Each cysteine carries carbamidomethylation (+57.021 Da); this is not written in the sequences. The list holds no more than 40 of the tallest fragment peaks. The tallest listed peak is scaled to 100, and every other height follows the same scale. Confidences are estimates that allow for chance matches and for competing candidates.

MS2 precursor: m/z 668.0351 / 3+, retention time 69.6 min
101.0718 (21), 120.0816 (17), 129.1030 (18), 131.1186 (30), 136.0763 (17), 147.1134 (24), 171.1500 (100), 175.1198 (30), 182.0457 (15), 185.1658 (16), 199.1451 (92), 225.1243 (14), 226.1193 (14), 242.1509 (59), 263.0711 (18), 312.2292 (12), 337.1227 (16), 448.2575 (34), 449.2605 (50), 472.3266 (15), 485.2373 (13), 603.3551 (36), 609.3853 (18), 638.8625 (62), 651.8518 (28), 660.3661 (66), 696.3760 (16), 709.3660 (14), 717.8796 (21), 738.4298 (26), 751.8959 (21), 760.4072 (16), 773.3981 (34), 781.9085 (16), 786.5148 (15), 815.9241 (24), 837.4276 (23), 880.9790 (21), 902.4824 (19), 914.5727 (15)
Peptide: VVLQQDPQ[+0.9840]QAREHALLR - 0.50; else VVLQQDPQQ[+0.9840]AREHALLR - 0.45
Protein: Periplakin (PPL, O60437) | Protein positions: 1447-1463 | Protein's organism: Homo sapiens | Neutral mass: 2001.083 Da
Matched peaks, assuming the first: 175.1198: y1 +R | 472.3266: y4 +ALL | 609.3853: y5 +H | 738.4298: y6 +E | 660.3661: y11^2+ | 717.8796: y12^2+ +D | 781.9085: y13^2+ +Q | 902.4824: y15^2+ +LQ | 199.1451: b2 +VV | 312.2292: b3 +L | 651.8518: y11-NH3^2+ | 709.3660: y12-NH3^2+ | 773.3981: y13-NH3^2+ | 837.4276: y14-NH3^2+ | 171.1500: a2 | 242.1509: internal LQ | 485.2373: internal LQQD | 101.0718: immonium Q

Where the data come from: The specimen is from Homo sapiens. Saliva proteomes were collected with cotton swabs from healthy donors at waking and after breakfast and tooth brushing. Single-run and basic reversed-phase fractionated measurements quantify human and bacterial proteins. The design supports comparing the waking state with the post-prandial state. Proteins were digested with trypsin. Fragmentation by HCD.